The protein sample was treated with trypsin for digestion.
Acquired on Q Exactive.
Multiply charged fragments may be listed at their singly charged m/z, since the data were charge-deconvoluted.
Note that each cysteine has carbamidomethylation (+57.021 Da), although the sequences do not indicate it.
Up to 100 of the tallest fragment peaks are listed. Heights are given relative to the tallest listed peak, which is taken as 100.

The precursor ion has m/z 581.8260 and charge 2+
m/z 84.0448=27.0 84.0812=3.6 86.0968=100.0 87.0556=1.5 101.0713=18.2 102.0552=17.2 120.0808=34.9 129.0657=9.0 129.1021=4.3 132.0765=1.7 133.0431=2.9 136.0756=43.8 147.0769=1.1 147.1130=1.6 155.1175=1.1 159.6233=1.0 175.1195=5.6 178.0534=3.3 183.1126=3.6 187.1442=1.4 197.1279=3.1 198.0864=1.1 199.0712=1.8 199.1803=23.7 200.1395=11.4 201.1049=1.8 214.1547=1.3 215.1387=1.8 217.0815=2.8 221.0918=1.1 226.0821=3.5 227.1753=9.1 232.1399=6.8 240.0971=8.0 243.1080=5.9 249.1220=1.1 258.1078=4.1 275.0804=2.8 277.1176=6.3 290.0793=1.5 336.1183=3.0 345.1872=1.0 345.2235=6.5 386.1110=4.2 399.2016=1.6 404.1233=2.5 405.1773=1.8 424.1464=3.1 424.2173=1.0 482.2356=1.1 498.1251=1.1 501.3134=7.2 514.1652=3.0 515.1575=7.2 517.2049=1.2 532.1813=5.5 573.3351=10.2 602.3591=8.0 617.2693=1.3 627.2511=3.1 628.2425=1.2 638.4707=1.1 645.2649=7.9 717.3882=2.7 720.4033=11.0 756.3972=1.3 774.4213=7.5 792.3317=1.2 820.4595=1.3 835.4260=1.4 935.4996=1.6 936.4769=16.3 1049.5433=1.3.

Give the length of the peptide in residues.
Length: 10 residues.

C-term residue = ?
R, arginine.

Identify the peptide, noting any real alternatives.
IITDFPSLTR (prob. 0.99)

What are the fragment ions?
L/I immonium 86.10
F immonium 120.08
y1 175.12
IT-CO internal 187.14
IT-H2O internal 197.13
TD-H2O internal 199.07
a2 199.18
IT internal 215.14
TD internal 217.08
b2 227.18
y5 573.34
y6 720.40
b7-H2O 756.40
y7 835.43
y8 936.48

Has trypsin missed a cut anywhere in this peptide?
No, none.

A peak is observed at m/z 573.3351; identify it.
What appears at m/z 573.3351 is y5, namely the last 5 residues (PSLTR), charge 1+.

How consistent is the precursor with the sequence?
The calculated value is m/z 581.8270, and the resulting error is -1.7 ppm.

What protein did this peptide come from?
MANSC domain-containing protein 1 (MANSC1, Q9H8J5), residues 119 to 128.